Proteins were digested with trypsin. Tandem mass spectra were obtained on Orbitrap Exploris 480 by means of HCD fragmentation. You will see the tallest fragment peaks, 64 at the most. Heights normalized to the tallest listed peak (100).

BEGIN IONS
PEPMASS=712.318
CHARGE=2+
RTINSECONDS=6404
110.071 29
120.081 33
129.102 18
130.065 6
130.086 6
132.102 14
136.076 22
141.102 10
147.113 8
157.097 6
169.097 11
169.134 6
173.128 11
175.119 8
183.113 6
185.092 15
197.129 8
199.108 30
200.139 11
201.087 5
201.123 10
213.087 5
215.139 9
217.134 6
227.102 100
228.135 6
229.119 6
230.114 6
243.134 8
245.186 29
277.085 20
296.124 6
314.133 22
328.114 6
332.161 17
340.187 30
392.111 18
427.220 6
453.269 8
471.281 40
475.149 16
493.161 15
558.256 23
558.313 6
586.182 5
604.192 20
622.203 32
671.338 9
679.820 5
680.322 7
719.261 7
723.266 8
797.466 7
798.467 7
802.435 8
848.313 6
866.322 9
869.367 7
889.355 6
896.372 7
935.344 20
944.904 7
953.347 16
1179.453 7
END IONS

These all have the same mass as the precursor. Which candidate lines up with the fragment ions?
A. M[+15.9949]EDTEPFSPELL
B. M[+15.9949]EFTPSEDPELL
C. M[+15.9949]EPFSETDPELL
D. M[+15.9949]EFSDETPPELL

A. Tally of matched b and y ions: 13 for A, 6 for B, 6 for C and 6 for D.

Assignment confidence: 99%
Ion assignments: 120.081: imm F, 132.102: y1, 213.087: b2-CH4SO, 245.186: y2, 277.085: b2, 296.124: internal SPE-H2O, 314.133: internal SPE, 328.114: b3-CH4SO, 332.161: internal PFS, 340.187: internal PEL, 392.111: b3, 427.220: internal SPEL, 453.269: y4-H2O, 471.281: y4, 475.149: b4-H2O, 493.161: b4, 558.256: internal PFSPE, 558.313: y5, 604.192: b5-H2O, 622.203: b5, 671.338: internal PFSPEL, 680.322: precursor-CH4SO^2, 719.261: b6, 802.435: y7, 848.313: b7-H2O, 866.322: b7, 889.355: b8-CH4SO, 935.344: b8-H2O, 953.347: b8, 1179.453: b10